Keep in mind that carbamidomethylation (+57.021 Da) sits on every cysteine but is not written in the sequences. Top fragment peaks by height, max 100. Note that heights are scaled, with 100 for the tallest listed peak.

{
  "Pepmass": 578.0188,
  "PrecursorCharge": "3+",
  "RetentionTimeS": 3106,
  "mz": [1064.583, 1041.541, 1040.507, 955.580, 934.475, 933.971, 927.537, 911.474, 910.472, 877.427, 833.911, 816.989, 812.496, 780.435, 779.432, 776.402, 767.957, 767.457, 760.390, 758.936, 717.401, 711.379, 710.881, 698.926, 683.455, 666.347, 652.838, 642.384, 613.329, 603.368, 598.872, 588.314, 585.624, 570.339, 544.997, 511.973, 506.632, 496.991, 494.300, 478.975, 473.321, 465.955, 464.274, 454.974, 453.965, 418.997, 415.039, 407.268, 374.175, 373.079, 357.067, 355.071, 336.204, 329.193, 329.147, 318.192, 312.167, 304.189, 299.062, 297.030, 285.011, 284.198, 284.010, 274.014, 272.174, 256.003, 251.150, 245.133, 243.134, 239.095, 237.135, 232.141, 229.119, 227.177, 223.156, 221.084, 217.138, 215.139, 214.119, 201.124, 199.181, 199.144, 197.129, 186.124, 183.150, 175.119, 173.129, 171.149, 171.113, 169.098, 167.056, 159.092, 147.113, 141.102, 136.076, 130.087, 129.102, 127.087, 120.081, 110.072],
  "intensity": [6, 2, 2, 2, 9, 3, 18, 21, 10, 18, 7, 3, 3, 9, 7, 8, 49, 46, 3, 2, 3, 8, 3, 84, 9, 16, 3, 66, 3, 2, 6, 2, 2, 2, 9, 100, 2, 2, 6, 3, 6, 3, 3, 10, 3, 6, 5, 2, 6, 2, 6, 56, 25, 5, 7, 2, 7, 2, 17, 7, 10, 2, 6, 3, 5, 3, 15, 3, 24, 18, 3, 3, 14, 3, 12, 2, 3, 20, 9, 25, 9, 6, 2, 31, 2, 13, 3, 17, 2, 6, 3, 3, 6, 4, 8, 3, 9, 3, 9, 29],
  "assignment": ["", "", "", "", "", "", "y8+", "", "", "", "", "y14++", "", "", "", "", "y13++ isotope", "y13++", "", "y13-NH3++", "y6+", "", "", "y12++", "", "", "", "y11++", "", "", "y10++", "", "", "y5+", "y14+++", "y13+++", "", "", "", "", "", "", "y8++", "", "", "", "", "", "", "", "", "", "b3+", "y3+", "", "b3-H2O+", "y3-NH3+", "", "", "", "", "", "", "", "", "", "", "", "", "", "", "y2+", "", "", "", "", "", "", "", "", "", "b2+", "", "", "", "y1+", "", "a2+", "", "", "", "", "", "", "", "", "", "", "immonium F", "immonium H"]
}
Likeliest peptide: VVHLSLRPIFLQPGR
Probability correct: 0.99
Chemical formula: C81H134N24O18
Monoisotopic mass: 1731.0308 Da
Precursor error: +2.2 ppm
Explained intensity: 47%
Cleavages seen: 11 of 14
Source protein: Protein RRP5 homolog (PDCD11, Q14690)
Stretches of unproven order: L6-R7, P8-I9, L11-Q12

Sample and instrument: The sample was taken from Homo sapiens. The peptides come from proteins digested with trypsin. For these spectra the fragmentation method was HCD.